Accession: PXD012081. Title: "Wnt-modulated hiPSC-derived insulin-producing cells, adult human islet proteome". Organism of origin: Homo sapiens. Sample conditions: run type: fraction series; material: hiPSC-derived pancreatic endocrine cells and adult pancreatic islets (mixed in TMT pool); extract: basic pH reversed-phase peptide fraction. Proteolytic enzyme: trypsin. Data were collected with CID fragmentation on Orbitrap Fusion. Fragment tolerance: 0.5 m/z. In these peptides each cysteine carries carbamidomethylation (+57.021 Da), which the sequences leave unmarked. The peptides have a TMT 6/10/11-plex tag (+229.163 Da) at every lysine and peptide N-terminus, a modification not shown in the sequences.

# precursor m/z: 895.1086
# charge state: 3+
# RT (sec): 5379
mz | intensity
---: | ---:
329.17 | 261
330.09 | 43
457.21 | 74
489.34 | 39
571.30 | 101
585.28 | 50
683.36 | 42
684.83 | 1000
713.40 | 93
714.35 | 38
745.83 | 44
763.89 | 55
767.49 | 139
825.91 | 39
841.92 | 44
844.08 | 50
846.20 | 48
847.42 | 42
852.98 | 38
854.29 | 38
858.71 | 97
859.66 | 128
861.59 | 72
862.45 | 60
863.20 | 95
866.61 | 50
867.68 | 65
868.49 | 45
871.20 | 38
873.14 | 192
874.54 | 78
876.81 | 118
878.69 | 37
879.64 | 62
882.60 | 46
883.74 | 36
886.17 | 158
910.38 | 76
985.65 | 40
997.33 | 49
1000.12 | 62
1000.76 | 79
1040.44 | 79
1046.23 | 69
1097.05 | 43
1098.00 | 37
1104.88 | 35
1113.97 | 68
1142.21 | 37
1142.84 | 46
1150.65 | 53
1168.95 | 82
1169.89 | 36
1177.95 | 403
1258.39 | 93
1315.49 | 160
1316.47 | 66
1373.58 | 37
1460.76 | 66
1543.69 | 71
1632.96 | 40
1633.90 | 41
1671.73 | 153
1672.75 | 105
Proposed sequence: DLLLPESCTGPPQGQM(ox)EGAGAPGR
Match confidence: near certain, 99%
Other candidates: nothing close
Elemental formula: C109[13C]4H184N31[15N]O39S2 | Backbone bonds with an ion: 11 of 23 | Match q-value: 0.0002 | Organism: Homo sapiens | Precursor neutral mass: 2682.304 Da
Peak identities:
* 329.17 = y3
* 457.21 = y5
* 571.30 = b3
* 585.28 = y7
* 684.83 = y14 2+
* 713.40 = y15 2+
* 763.89 = y16 2+
* 910.38 = b6
* 985.65 = b16 2+
* 997.33 = b7
* 1046.23 = y11
* 1168.95 = b21-H2O 2+
* 1177.95 = b21 2+
* 1258.39 = b9
* 1315.49 = b10
* 1316.47 = b10 isotope